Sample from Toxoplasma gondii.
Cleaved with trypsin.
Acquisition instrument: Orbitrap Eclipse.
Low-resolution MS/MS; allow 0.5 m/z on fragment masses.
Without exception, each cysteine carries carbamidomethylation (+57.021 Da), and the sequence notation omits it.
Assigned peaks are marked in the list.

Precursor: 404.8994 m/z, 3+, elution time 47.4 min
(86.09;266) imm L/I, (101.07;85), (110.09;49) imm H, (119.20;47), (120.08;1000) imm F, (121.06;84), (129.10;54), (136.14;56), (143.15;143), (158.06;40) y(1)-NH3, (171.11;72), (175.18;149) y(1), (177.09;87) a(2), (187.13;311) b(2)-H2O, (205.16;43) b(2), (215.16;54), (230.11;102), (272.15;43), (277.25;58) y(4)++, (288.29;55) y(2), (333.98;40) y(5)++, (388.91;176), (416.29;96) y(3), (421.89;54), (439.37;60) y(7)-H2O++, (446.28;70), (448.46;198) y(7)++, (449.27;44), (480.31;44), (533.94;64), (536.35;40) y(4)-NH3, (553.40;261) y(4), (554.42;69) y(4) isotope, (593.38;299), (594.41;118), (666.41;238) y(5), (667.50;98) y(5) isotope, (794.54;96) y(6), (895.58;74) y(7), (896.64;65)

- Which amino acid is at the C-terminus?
  R = arginine.

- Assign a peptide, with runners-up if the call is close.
  1. FGLTQLHQLR - secure, 99%

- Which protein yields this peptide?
  DEAD/DEAH box helicase domain-containing protein (TGME49_208842, S8GUT9), residues 1517 to 1526.

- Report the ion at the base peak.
  Assignment for m/z 120.08: imm F, i.e. the immonium ion of phenylalanine.

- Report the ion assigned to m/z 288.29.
  At m/z 288.29: y(2), corresponding to the last 2 residues (LR), charge 1+.

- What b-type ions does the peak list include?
  b2.